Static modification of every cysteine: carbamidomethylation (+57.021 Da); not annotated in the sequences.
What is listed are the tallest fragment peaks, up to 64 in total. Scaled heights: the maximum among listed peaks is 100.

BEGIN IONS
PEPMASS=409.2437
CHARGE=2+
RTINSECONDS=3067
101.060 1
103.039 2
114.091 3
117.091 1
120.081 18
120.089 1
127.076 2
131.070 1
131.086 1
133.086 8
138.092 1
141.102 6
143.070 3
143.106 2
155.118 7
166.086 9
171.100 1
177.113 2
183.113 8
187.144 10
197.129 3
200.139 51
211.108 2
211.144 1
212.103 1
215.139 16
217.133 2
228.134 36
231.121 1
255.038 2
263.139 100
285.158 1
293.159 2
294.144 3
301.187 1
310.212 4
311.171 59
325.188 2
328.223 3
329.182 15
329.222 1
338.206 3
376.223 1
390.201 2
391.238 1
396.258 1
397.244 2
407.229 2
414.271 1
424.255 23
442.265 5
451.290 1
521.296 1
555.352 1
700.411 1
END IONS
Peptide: NITIIPF
Match confidence: 95%
Chemical formula: C40H64N8O10 | Theoretical neutral mass: 816.4745 Da | Intensity explained: 82% | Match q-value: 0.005 | Termini: one end was not made by the enzyme
Ion assignments:
263.139  y2
311.171  b3-H2O
200.139  a2
228.134  b2
424.255  b4-H2O
120.081  immonium F
215.139  internal-IT
329.182  b3
187.144  internal-IT-CO
166.086  y1
442.265  b4
310.212  internal-ITI-H2O
328.223  internal-ITI
197.129  internal-IT-H2O
211.108  b2-NH3
376.223  y3
555.352  b5
301.187  a3
211.144  internal-IP
414.271  a4

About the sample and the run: Protease used: trypsin. Mass spectrometer Q Exactive HF, fragmentation HCD.